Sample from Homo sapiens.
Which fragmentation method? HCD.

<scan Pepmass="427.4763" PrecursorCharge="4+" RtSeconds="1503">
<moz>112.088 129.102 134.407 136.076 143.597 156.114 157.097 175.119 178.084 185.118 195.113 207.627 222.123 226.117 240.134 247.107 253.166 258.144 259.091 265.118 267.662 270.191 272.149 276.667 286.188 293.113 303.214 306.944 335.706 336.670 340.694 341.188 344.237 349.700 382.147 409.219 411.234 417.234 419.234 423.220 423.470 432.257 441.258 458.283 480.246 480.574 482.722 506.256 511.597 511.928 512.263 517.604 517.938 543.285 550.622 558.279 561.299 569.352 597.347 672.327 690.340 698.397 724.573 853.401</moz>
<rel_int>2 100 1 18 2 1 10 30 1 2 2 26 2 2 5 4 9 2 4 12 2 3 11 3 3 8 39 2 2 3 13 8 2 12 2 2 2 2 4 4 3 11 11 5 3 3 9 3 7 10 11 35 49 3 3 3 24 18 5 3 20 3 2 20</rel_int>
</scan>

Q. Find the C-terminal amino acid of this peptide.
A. Residue: arginine (R).

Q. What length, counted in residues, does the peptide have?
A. The peptide is 14 residues long.

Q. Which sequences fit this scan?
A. GVIRGNKEYEEEKR
Confidence: 99%
Competing matches: n/a

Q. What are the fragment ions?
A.
129.102  a2
517.938  y12+++ iso1
303.214  y2
517.604  y12+++
175.119  y1
207.627  y3-H2O++
561.299  y4
853.401  y6
690.340  y5
569.352  a6
136.076  imm Y
265.118  int EY-CO
432.257  y3
512.263  b13+++ iso2
272.149  y4-H2O++
441.258  int IRGN
511.928  b13+++ iso1
157.097  b2
482.722  y7-H2O++
293.113  int EY
511.597  b13+++
597.347  b6
240.134  int KE-H2O
419.234  b8-NH3++
423.220  precursor-NH3++++
259.091  int EE
543.285  y4-H2O
270.191  int IR
336.670  y5-H2O++
672.327  y5-H2O
423.470  precursor-NH3++++ iso1
286.188  y2-NH3
550.622  y13+++
143.597  y2-NH3++
258.144  int KE
112.088  imm R-NH3

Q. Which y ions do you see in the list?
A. y1, y2, y3, y4, y5, y6, y12 and y13.